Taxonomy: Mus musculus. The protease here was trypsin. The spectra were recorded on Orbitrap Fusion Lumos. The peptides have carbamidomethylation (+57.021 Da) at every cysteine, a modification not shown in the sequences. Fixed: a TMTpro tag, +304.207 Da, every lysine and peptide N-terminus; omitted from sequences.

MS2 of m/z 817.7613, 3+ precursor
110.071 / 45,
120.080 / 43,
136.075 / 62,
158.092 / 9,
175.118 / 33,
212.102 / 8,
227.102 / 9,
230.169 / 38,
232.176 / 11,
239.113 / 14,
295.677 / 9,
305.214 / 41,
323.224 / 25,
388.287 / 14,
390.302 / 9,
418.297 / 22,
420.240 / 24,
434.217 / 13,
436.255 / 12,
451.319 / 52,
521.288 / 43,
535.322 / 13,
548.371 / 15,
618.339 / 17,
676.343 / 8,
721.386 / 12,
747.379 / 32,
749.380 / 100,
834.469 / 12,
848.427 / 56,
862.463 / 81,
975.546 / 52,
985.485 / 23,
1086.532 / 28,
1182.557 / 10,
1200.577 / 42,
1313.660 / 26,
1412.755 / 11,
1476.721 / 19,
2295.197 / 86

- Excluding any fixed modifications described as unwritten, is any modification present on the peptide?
  No, nothing to report.

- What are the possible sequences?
  DTPMLLYLNTHTALEQMR
Probability: 99%

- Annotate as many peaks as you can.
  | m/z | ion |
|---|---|
| 110.071 | Imm-H |
| 136.075 | Imm-Y |
| 158.092 | y1-NH3 |
| 175.118 | y1 |
| 239.113 | internal TH |
| 305.214 | cleaved tag |
| 420.240 | b1 |
| 434.217 | y3 |
| 521.288 | b2 |
| 618.339 | b3 |
| 676.343 | y5 |
| 721.386 | a4 |
| 747.379 | y6 |
| 749.380 | b4 |
| 834.469 | a5 |
| 848.427 | y7 |
| 862.463 | b5 |
| 975.546 | b6 |
| 985.485 | y8 |
| 1086.532 | y9 |
| 1182.557 | y10-H2O |
| 1200.577 | y10 |
| 1313.660 | y11 |
| 1476.721 | y12 |

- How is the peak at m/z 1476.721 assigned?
  Identity of m/z 1476.721: y12 - the last 12 residues (YLNTHTALEQMR), charge 1+.

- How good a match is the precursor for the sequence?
  Calculated m/z 817.7614 implies an error of -0.1 ppm.

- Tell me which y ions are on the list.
  y1, y3, y5, y6, y7, y8, y9, y10, y11 and y12.

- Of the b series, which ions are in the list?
  b1, b2, b3, b4, b5 and b6.